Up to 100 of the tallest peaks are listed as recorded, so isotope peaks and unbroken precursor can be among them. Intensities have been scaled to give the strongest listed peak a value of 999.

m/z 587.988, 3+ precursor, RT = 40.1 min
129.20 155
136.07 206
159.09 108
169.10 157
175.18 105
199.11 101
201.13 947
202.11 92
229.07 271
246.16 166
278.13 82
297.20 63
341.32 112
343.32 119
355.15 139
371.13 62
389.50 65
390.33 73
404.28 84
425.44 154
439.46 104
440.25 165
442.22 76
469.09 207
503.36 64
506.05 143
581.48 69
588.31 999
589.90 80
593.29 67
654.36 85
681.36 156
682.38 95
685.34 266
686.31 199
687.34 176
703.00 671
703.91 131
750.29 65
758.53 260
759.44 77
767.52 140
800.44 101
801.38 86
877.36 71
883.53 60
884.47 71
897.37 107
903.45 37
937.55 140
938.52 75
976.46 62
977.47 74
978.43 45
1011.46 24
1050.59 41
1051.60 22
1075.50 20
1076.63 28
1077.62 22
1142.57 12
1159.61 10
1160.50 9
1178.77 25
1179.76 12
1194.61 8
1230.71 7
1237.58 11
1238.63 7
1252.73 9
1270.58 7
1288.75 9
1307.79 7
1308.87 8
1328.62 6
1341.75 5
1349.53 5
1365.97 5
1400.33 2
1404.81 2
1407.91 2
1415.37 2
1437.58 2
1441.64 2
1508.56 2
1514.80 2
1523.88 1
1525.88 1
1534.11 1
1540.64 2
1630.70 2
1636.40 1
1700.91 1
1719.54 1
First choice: DIEPEQIHLAIKEAR [secure]
Modifications: none; Molecular formula: C77H128N22O25; Monoisotopic mass: 1760.9421 Da; Explained intensity: 39%; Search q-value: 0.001; Measured neutral mass: 1760.942 Da; Termini: one end was not made by the enzyme
Ion assignments:
y1: 175.18
y2: 246.16
y4: 503.36
y7: 800.44
y8: 937.55
y9: 1050.59
y10: 1178.77
y11^2: 654.36
y12: 1404.81
y12^2: 703.00
y13^2: 767.52
b2: 229.07
b9: 1075.50
b7-H2O^2: 404.28
b12-H2O^2: 685.34
a2: 201.13
y12^3 or y8^2: 469.09
y8+i: 938.52
y9+i: 1051.60
y10+i: 1179.76

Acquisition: Proteolytic enzyme: trypsin. The mass spectrometer used was Orbitrap Fusion, with HCD as the fragmentation method. Fragment masses are of low resolution, good to about 0.5 m/z.